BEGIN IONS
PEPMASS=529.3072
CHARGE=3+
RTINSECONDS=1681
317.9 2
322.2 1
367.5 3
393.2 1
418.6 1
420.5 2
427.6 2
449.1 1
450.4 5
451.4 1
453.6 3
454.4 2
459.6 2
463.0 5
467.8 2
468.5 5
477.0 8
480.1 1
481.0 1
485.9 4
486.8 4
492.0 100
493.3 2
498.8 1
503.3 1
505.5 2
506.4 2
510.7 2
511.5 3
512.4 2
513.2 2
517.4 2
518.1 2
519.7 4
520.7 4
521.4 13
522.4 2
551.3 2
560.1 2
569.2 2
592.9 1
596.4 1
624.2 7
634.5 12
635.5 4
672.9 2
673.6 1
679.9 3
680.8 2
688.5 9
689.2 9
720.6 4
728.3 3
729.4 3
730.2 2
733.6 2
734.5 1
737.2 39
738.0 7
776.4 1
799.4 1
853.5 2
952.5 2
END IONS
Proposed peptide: IPEKQQEVIAFRK
ID confidence: secure, 99%
Modifications: none | Elemental formula: C72H120N20O20 | Calculated monoisotopic mass: 1584.8988 Da | Error: +0.6 ppm | Precursor neutral mass: 1584.900 Da
Explained peaks: 521.4 (y4), 634.5 (y5), 317.9 (y5++), 733.6 (y6), 367.5 (y6++), 624.2 (y10++), 688.5 (y11++), 737.2 (y12++), 492.0 (y12+++), 853.5 (b7), 477.0 (b8++), 720.6 (b12++), 522.4 (y4 iso1), 635.5 (y5 iso1), 734.5 (y6 iso1)

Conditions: The sample comes from Magallana gigas. Recorded for this sample: material: gill mitochondria. Digested with trypsin. Fragmentation used: CID. The fragment scans are low resolution (about ±0.5 m/z).